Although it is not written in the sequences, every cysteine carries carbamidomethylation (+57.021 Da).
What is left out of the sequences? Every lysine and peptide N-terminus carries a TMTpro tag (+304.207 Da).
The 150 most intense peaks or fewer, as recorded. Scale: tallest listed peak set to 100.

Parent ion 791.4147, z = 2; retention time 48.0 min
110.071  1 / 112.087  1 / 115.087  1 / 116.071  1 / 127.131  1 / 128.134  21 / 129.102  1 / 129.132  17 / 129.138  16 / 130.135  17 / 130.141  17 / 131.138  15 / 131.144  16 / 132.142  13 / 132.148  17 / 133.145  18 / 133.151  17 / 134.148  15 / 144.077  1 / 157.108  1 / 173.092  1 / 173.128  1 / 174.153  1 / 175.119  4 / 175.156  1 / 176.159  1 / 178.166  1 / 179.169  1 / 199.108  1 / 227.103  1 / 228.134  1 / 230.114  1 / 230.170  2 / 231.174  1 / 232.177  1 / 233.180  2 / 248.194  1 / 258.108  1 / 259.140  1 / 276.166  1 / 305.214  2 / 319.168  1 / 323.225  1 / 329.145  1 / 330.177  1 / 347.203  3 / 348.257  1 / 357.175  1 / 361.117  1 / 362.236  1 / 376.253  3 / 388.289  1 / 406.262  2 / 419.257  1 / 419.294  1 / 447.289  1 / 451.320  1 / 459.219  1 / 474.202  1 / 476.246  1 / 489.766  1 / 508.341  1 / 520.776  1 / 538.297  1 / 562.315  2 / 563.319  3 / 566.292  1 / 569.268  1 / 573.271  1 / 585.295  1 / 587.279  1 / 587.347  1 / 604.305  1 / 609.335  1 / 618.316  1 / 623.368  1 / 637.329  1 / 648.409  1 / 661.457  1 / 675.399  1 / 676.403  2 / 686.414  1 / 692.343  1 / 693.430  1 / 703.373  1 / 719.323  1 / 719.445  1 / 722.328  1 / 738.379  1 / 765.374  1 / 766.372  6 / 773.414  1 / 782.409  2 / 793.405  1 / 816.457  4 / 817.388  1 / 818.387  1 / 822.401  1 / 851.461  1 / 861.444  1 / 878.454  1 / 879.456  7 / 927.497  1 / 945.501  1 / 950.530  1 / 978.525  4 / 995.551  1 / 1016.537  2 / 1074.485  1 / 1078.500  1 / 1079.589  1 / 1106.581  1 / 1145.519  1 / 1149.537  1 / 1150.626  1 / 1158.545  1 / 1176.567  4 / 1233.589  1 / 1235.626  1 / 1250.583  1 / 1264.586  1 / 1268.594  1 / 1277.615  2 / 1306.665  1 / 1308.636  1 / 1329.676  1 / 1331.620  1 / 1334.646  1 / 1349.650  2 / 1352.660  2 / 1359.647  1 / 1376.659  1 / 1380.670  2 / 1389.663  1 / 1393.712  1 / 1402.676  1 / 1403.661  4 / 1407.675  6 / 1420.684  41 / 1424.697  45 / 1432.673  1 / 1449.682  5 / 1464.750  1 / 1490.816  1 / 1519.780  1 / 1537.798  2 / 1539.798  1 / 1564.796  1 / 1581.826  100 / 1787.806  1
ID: TCAELVQEATR, probability 99%
Mods: only the fixed ones; Formula: C59[13C]7H113N17[15N]2O23S; Calculated monoisotopic mass: 1580.8153 Da; Error: -0.3 ppm; Explained intensity: 69%; Backbone bonds with an ion: 10 of 10; Protein's organism: Rattus norvegicus; Order not shown by the fragments: none
Assignments: [(112.087, "imm R-NH3"), (127.131, "reporter"), (128.134, "reporter"), (129.132, "reporter"), (129.138, "reporter"), (130.135, "reporter"), (130.141, "reporter"), (131.138, "reporter"), (131.144, "reporter"), (132.142, "reporter"), (132.148, "reporter"), (133.145, "reporter"), (133.151, "reporter"), (134.148, "reporter"), (157.108, "y1-H2O+"), (175.119, "y1+"), (259.140, "y2-NH3+"), (276.166, "y2+"), (305.214, "intact tag"), (330.177, "y3-NH3+"), (347.203, "y3+"), (406.262, "b1+"), (459.219, "y4-NH3+"), (476.246, "y4+"), (538.297, "a2+"), (566.292, "b2+"), (587.279, "y5-NH3+"), (604.305, "y5+"), (609.335, "a3+"), (637.329, "b3+"), (703.373, "y6+"), (738.379, "a4+"), (766.372, "b4+"), (782.409, "precursor-H2O++"), (816.457, "y7+"), (851.461, "a5+"), (861.444, "b5-H2O+"), (879.456, "b5+"), (927.497, "y8-H2O+"), (945.501, "y8+"), (950.530, "a6+"), (978.525, "b6+"), (1016.537, "y9+"), (1106.581, "b7+"), (1176.567, "y10+"), (1235.626, "b8+"), (1306.665, "b9+"), (1581.826, "precursor+")]

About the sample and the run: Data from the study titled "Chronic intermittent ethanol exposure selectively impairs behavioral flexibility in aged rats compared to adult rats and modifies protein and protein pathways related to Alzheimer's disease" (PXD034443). Organism of origin: Rattus norvegicus. Experimental condition: material: hippocampus; time: aged (70 weeks old at start); tmt mix: ethanol gavage and water gavage rats; fraction: 15. Enzyme: trypsin. Measured on Q Exactive HF.